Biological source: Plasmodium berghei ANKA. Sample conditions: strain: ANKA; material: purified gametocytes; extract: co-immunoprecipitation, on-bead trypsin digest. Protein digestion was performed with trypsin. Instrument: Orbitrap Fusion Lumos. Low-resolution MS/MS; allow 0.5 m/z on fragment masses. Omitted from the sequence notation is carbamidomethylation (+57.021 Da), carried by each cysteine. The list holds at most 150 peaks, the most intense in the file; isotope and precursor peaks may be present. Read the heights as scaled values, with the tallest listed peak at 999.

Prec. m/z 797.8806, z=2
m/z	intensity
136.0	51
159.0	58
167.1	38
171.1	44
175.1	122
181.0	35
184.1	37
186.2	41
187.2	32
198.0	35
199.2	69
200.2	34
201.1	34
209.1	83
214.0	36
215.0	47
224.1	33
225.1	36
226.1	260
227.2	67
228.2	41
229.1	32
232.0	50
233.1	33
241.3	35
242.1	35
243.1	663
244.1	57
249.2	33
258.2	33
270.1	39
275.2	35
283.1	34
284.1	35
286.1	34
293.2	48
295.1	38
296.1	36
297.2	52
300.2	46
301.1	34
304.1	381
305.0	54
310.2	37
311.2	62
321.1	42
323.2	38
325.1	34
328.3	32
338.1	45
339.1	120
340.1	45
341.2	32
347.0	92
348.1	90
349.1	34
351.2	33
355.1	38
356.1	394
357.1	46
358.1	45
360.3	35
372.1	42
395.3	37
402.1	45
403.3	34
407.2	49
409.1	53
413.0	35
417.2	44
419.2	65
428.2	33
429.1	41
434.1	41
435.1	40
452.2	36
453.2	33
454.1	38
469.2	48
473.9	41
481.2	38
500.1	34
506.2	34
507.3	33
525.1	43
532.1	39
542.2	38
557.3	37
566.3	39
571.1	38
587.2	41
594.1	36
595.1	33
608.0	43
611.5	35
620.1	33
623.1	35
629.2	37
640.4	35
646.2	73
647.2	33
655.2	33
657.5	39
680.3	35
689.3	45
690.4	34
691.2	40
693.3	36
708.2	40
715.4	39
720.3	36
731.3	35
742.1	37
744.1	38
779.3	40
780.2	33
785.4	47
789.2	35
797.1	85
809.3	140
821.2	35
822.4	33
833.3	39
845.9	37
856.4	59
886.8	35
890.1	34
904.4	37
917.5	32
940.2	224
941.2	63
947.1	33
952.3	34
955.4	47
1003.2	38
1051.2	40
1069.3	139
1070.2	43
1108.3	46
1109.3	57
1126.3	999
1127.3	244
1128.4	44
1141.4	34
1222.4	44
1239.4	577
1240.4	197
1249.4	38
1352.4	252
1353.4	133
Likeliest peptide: NQLIGEMYNIDER
Confidence: confident, 99%
Alternatives: none found
Modified residues: none
Theoretical neutral mass: 1593.7457 Da
Explained intensity: 52%
Cleavages seen: 11 of 12
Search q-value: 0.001
Species: Plasmodium berghei
Measured neutral mass: 1593.747 Da
Peak annotations:
Y immonium: 136.0
y1: 175.1
a2: 215.0
b2-NH3: 226.1
b2: 243.1
y2: 304.1
b3-H2O: 338.1
b3-NH3: 339.1
b3: 356.1
b3 isotope: 357.1
y3: 419.2
b4-NH3: 452.2
b4: 469.2
y4: 532.1
y5: 646.2
y5 isotope: 647.2
b6: 655.2
y6: 809.3
y7: 940.2
y7 isotope: 941.2
y8: 1069.3
y8 isotope: 1070.2
y9: 1126.3
y9 isotope: 1127.3
y10: 1239.4
y10 isotope: 1240.4
y11: 1352.4
y11 isotope: 1353.4